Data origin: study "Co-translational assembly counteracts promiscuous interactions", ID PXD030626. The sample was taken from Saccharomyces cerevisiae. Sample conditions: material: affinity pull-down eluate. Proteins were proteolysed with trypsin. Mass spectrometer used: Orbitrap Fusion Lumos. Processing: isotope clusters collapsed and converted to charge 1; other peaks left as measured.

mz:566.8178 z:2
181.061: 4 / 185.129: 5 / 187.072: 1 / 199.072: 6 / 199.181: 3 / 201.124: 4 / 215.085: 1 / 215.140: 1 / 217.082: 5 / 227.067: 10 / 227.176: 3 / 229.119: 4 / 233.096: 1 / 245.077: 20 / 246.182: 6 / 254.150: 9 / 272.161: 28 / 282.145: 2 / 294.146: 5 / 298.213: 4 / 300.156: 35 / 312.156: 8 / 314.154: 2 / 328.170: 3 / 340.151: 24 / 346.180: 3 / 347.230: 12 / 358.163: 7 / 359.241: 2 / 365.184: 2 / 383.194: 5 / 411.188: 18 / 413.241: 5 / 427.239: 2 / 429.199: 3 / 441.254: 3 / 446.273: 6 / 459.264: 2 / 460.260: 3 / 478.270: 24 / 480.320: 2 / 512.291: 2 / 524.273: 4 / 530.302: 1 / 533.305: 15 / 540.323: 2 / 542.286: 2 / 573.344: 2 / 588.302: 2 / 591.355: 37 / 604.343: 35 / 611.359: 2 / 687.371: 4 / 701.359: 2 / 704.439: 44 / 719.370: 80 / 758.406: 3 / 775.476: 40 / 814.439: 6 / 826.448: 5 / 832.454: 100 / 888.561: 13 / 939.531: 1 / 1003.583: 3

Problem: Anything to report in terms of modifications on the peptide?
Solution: No, none to report.

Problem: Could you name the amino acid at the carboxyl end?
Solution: Residue: lysine (K).

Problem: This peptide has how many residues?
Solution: It has 10 residues.

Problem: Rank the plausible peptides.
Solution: EDLALIMTVK
Conf.: 0.99

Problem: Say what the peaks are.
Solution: 704.439 = y6; 775.476 = y7; 591.355 = y5; 300.156 = int DLA; 478.270 = y4; 340.151 = b3-H2O; 245.077 = b2; 411.188 = b4-H2O; 888.561 = y8; 347.230 = y3; 227.067 = b2-H2O; 358.163 = b3; 246.182 = y2; 217.082 = a2; 413.241 = int DLAL; 524.273 = b5-H2O; 298.213 = int LAL; 1003.583 = y9; 460.260 = y4-H2O; 328.170 = int IMT-H2O; 429.199 = b4; 346.180 = int IMT; 459.264 = int LIMT; 573.344 = y5-H2O; 542.286 = b5

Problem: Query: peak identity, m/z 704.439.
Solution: Assignment for m/z 704.439: y6, i.e. the last 6 residues (LIMTVK), charge 1+.

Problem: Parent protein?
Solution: Multifunctional protein URA2 (URA2, P07259), residues 1661 to 1670.

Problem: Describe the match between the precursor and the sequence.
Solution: Error in ppm: +0.1 (calculated m/z 566.8177).